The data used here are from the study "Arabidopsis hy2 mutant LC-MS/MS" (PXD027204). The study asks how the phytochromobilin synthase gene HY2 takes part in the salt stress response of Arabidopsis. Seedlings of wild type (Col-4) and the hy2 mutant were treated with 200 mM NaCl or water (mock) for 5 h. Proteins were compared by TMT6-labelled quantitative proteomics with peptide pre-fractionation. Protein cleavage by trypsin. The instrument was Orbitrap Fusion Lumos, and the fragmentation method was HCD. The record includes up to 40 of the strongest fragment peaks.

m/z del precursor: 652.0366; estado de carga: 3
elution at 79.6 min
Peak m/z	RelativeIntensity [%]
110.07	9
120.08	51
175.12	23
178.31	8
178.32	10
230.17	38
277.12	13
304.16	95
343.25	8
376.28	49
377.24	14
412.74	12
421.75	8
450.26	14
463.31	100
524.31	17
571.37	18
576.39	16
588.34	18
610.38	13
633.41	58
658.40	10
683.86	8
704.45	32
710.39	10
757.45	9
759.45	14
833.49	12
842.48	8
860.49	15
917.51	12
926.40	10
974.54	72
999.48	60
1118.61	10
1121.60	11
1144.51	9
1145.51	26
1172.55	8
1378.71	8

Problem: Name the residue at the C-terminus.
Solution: Lysine, K.

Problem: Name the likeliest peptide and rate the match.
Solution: [TMT6plex]-IIDSTTGGFEAGISK[TMT6plex]
Estimated probability: 0.99

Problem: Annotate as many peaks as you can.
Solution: 376.28 = y1 | 463.31 = y2 | 576.39 = y3 | 633.41 = y4 | 704.45 = y5 | 833.49 = y6 | 343.25 = b1 | 571.37 = b3 | 658.40 = b4 | 759.45 = b5 | 860.49 = b6 | 917.51 = b7 | 974.54 = b8 | 1121.60 = b9 | 1378.71 = b12 | 683.86 = y12-NH3^2 | 842.48 = b6-H2O | 277.12 = internal-FE | 120.08 = imm. F | 230.17 = intact tag

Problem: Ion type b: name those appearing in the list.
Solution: b1, b3, b4, b5, b6, b7, b8, b9 and b12.